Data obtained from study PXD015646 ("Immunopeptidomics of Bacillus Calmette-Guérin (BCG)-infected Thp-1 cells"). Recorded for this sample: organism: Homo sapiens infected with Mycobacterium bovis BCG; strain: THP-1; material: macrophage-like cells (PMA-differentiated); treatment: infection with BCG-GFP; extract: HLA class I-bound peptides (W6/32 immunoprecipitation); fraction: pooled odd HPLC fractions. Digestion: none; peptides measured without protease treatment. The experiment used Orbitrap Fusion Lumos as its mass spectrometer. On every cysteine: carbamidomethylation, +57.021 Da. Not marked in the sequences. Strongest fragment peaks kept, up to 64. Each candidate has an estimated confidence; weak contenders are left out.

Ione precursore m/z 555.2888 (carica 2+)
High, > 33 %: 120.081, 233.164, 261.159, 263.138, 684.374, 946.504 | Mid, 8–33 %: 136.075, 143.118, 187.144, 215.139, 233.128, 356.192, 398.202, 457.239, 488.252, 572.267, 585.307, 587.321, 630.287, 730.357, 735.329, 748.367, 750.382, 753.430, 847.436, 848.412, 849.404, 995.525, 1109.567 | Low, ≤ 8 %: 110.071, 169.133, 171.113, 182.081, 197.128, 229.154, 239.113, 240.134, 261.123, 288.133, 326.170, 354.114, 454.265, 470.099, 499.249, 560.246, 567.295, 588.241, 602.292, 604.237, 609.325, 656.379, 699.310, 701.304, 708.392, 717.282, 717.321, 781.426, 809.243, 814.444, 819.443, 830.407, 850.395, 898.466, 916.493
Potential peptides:
1) YPVEKMVPF (99%)
Mods: none | Calculated monoisotopic mass: 1108.5627 Da | Mass error: +0.3 ppm | Bond coverage: 5 of 8 | Source protein: tRNA (guanine(10)-N(2))-methyltransferase TRMT11 (TRMT11, Q7Z4G4) | Residues: 93-101 | Order not shown by the fragments: E4-M6, P8-F9
Assignments: 263.138 -> y2, 750.382 -> y6, 946.504 -> y8, 261.123 -> b2, 748.367 -> b6, 847.436 -> b7, 730.357 -> b6-H2O, 830.407 -> b7-NH3, 233.128 -> a2, 819.443 -> a7, 1109.567 -> precursor, 326.170 -> int PVE, 454.265 -> int PVEK, 488.252 -> int VEKM, 585.307 -> int PVEKM, 684.374 -> int PVEKMV, 120.081 -> Imm-F, 136.075 -> Imm-Y
Apparently also in the isolation window: FIIYDTHSL [z=2] - 261.159 -> b2, 356.192 -> y3, 457.239 -> y4, 572.267 -> y5, 735.329 -> y6, 848.412 -> y7